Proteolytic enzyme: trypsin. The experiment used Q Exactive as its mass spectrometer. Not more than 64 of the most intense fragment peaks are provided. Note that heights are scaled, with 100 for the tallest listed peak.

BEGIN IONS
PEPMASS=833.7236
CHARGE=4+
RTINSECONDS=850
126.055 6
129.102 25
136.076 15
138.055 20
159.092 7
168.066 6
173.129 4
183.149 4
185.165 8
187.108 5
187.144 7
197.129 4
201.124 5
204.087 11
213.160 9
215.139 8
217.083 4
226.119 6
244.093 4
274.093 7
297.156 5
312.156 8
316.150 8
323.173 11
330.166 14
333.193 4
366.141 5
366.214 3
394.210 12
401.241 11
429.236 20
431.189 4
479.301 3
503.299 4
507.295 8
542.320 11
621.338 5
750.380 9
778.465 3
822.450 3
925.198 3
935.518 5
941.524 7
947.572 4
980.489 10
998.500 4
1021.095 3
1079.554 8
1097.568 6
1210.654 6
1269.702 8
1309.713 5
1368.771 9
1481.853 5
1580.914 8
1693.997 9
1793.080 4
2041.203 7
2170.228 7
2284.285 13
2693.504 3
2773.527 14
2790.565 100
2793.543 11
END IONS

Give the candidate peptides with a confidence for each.
ITDVIPPQAINEFTVLVLVNTIYFKGLWK
Certainty: very strong, 99%

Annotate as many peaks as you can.
129.10 y1-H2O | 136.08 imm(Y) | 159.09 imm(W) | 173.13 internal TV-CO | 185.17 internal VI-CO | 187.14 a2 | 197.13 b2-H2O | 201.12 internal TV | 213.16 internal VI | 215.14 b2 | 217.08 internal TD | 226.12 internal PQ | 244.09 internal NE | 297.16 internal PQA | 312.16 b3-H2O | 316.15 internal TDV | 323.17 internal PPQ | 330.17 b3 | 333.19 y2 | 394.21 internal PPQA | 401.24 a4 | 429.24 b4 | 503.30 y4 | 507.30 internal PPQAI | 542.32 b5 | 621.34 internal PPQAIN | 778.47 y6 | 935.52 b9 | 941.52 y7 | 947.57 y16++ | 1021.10 y17++ | 1269.70 y10 | 1368.77 y11 | 1481.85 y12 | 1580.91 y13 | 1694.00 y14 | 1793.08 y15 | 2041.20 y17 | 2170.23 y18 | 2284.29 y19 | 2693.50 y23 | 2773.53 y24-NH3 | 2790.57 y24